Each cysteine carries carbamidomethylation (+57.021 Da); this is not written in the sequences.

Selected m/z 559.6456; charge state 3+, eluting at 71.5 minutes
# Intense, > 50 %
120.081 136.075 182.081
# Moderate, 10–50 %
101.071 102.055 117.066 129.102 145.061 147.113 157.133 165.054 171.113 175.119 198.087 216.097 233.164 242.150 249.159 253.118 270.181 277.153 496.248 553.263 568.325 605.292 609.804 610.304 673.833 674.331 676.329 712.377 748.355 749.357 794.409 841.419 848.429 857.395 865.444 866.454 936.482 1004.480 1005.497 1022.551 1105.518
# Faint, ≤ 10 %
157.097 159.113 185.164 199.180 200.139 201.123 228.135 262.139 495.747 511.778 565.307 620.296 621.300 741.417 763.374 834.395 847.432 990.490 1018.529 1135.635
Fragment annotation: y1 +K at 147.113, y7 at 866.454, y9 +GV at 1022.551, y9^2 at 511.778, y10 +L at 1135.635, y10^2 at 568.325, b2 +GS at 145.061, y1-H2O at 129.102, a2 at 117.066, immonium Q at 101.071, immonium E at 102.055, immonium F at 120.081
Sequence: GSQGVLLGVDSEFIKK
Match confidence: fairly confident
Also possible: none
Precursor mass error: +0.3 ppm
Explained intensity: 21%
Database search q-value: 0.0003
Neutral mass: 1675.915 Da
Order not fixed by the main ion series: G1-S2, Q3-L6, G8-V9, D10-K15

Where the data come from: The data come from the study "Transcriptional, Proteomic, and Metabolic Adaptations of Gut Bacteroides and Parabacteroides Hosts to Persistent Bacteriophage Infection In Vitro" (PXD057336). Enzymatic digestion was performed using trypsin. Instrument and fragmentation method: Orbitrap Exploris 480, HCD.